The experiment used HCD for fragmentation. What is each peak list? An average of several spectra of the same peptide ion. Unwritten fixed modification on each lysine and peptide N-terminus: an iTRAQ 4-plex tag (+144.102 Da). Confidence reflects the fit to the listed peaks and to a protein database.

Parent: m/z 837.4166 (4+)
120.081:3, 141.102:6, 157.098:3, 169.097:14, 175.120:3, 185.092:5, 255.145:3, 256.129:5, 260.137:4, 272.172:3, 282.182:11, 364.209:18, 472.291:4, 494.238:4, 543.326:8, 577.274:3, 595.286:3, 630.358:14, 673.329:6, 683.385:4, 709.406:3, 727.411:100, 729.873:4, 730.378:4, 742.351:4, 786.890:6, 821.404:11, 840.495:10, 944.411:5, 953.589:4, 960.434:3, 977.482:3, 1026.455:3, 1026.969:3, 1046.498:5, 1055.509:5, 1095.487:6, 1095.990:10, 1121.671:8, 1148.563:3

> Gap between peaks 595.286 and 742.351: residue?
The gap equals 147.065 and corresponds to phenylalanine (F), which has a residue mass of 147.068.

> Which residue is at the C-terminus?
Arginine (R)

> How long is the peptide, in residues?
Its length is 28 residues.

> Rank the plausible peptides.
DSFTFSDEKLNS[+79.9663]PTNSSPALLPSAVTPR, fairly high, 90% / DSFTFSDEKLNSPTNSS[+79.9663]PALLPSAVTPR, very low, 5%

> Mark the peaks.
  727.411 y7
  364.209 y7^2+
  169.097 internal PA
  630.358 y6
  821.404 b12-H3PO4^2+
  282.182 internal PAL
  840.495 y8
  1121.671 y11
  543.326 y5
  141.102 internal PA-CO
  786.890 b11^2+
  673.329 b9^2+
  944.411 b7
  185.092 internal SP
  256.129 internal SPA
  472.291 y4
  730.378 b10^2+ iso1
  729.873 b10^2+
  742.351 b5
  260.137 b1
  494.238 b3
  595.286 b4
  157.098 internal SP-CO
  960.434 b14-H2O^2+
  1148.563 b19-H3PO4^2+
  255.145 y2-NH3
  709.406 y7-H2O
  120.081 imm F
  977.482 b15-H3PO4^2+
  577.274 b4-H2O
  272.172 y2
  175.120 y1

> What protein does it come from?
Regulator of cell cycle RGCC (Rgcc, Q9DBX1), residues 86 to 113.

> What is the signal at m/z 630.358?
That peak, m/z 630.358, is y6: the last 6 residues (SAVTPR), charge 1+.

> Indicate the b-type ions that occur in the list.
b1, b3, b4, b5, b7, b9, b10 and b11.

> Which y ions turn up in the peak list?
y1, y2, y4, y5, y6, y7, y8 and y11.